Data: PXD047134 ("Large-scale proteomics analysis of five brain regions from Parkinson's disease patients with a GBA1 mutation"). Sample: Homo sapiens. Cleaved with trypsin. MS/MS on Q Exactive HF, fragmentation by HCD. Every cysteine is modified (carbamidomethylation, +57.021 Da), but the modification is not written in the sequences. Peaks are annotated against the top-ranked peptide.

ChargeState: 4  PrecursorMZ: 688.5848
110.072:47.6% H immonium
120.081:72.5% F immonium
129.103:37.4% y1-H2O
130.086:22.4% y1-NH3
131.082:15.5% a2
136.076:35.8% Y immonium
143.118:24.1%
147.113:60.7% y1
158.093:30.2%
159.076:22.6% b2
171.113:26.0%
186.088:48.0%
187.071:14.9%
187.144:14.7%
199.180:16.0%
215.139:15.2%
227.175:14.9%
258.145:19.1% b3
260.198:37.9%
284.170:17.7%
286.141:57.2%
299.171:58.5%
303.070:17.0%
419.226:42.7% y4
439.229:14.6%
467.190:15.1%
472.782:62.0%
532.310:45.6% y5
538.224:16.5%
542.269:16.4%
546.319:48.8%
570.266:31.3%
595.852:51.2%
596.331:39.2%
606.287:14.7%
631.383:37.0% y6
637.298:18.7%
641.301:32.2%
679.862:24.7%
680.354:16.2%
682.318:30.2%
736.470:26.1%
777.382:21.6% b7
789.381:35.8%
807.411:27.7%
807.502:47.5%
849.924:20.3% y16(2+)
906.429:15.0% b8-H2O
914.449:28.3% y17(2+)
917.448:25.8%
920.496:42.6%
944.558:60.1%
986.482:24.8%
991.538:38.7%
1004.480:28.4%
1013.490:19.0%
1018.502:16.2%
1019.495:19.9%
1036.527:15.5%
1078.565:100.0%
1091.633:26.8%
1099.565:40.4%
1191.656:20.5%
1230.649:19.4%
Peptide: SAVEYNIFEGMECHGSPLVVISQGK
Confidence: fairly confident, 90%
Modifications: only the fixed ones
Calculated monoisotopic mass: 2750.3044 Da
Precursor error: +2.1 ppm
Measured neutral mass: 2750.310 Da
Stretches of unproven order: S1-A2, E4-I7, G10-V19, S22-G24
Likely co-fragmented peptide: ADVFHAYLSLLK (2+), giving 187.071 (b2), 260.198 (y2), 286.141 (b3), 570.266 (b5), 807.502 (y7), 917.448 (b8), 944.558 (y8), 1004.480 (b9), 1091.633 (y9), 1230.649 (b11)